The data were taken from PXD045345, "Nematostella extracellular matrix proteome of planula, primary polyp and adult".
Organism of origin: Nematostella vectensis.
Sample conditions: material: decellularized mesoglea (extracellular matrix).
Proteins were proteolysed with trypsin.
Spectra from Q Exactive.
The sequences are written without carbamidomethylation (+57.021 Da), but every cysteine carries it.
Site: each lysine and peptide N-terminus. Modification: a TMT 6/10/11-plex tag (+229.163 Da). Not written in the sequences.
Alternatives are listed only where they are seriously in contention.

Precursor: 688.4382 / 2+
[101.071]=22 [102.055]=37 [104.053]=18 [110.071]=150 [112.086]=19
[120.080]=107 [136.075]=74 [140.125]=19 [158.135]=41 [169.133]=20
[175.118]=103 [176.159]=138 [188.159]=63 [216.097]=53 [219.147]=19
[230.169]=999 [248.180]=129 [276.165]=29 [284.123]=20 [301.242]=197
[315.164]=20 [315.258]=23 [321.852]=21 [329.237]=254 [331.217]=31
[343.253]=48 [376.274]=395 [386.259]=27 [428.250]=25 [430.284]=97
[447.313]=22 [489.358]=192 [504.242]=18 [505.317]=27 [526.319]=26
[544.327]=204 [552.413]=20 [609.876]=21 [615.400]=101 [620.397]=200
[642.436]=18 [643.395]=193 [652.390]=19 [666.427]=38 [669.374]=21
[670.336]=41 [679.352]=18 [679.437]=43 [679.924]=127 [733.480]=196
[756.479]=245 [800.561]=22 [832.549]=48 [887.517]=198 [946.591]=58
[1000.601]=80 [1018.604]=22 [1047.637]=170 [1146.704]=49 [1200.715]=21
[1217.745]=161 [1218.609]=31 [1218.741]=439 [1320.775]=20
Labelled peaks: 376.274 is y1 | 489.358 is y2 | 620.397 is y3 | 733.480 is y4 | 832.549 is y5 | 946.591 is y6 | 1047.637 is y7 | 329.237 is b1 | 430.284 is b2 | 544.327 is b3 | 643.395 is b4 | 756.479 is b5 | 887.517 is b6 | 1000.601 is b7 | 526.319 is b3-H2O | 301.242 is a1 | 615.400 is a4 | 679.437 is p-H2O++ | 679.924 is p-NH3++ | 216.097 is internal-TN | 315.164 is internal-TNV | 428.250 is internal-TNVL | 104.053 is imm(M) | 230.169 is cleaved tag
Potential peptides:
1. VTNVLMLK	99%
Modifications: only the fixed ones
Calculated monoisotopic mass: 1374.8674 Da
Matched intensity: 66%
Bonds covered: 7 of 7
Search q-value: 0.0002
Protein's organism: Nematostella vectensis
Order not shown by the fragments: none